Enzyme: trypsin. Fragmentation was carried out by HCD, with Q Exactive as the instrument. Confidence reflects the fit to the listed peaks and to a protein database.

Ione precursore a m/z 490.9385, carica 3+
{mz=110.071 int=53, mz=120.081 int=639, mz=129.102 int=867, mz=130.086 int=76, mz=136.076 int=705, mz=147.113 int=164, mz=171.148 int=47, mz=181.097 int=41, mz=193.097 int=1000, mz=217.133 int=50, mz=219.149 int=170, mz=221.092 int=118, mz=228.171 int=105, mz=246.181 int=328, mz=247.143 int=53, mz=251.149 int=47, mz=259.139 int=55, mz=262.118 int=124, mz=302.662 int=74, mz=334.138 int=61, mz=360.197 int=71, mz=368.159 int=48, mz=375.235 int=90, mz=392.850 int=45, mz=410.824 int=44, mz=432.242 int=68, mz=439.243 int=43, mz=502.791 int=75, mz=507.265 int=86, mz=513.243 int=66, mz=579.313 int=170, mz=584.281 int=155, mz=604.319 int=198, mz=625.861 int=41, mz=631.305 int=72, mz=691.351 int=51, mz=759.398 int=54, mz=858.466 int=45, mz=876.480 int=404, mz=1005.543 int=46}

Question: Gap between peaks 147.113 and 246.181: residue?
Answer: Observed 99.068, residue mass 99.068, matched to valine (V).

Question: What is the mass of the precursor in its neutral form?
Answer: From (m/z − 1.00728) × 3 we get 1469.794 Da.

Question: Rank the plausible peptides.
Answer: GYFVKPTVFADVK
Match confidence: 99%

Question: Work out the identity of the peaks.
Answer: imm F (120.081), y1-H2O (129.102), y1-NH3 (130.086), imm Y (136.076), y1 (147.113), a2 (193.097), int FV-CO (219.149), b2 (221.092), y2-H2O (228.171), y2 (246.181), int FV (247.143), int FAD (334.138), b3 (368.159), y4 (432.242), y9 2+ (502.791), y5 (579.313), y11 2+ (625.861), int PTVFAD (631.305), y8-H2O (858.466), y8 (876.480)

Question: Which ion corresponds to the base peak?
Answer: Identity of m/z 193.097: a2 - the first 2 residues (GY), charge 1+, minus CO.